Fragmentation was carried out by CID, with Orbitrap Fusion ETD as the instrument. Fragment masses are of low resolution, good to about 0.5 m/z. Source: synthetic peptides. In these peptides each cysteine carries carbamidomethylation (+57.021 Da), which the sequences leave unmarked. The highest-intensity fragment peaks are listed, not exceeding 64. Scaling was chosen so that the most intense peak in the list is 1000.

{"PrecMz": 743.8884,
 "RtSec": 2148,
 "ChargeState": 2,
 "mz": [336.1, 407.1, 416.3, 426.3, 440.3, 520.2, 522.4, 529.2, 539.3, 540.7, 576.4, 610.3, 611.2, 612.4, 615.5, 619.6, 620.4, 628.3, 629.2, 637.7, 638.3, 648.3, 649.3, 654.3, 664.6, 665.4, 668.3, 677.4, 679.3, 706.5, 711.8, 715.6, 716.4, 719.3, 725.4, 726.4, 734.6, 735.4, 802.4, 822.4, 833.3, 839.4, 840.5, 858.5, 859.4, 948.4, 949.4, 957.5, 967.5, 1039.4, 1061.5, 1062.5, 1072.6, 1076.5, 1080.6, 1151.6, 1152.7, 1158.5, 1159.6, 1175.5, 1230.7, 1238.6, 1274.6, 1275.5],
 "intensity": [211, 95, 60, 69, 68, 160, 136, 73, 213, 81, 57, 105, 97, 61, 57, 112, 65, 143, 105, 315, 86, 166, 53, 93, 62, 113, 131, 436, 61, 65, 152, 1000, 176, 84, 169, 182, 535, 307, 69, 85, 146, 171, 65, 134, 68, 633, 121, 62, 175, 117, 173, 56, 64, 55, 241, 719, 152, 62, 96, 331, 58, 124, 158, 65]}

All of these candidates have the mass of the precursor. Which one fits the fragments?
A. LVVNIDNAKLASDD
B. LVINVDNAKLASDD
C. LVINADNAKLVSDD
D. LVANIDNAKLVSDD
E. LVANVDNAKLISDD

Option A. Counting the matched b and y ions gives 23 for A, 21 for B, 9 for C, 8 for D and 11 for E.

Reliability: very high, 99%
What each peak is: {"y3": 336.1, "y4": 407.1, "b4": 426.3, "y5": 520.2, "b5-NH3 or y10-H2O++": 522.4, "b5": 539.3, "b10++": 540.7, "b11++": 576.4, "y12++": 637.7, "y6": 648.3, "y6 isotope": 649.3, "b6": 654.3, "b13++": 677.4, "y7": 719.3, "parent-H2O++": 734.6, "b8-NH3": 822.4, "y8": 833.3, "b8": 839.4, "b8 isotope": 840.5, "y9": 948.4, "y9 isotope": 949.4, "b9": 967.5, "y10": 1061.5, "b10": 1080.6, "b11": 1151.6, "b11 isotope": 1152.7, "y11-NH3": 1158.5, "y11": 1175.5, "b12": 1238.6, "y12": 1274.6, "y12 isotope": 1275.5}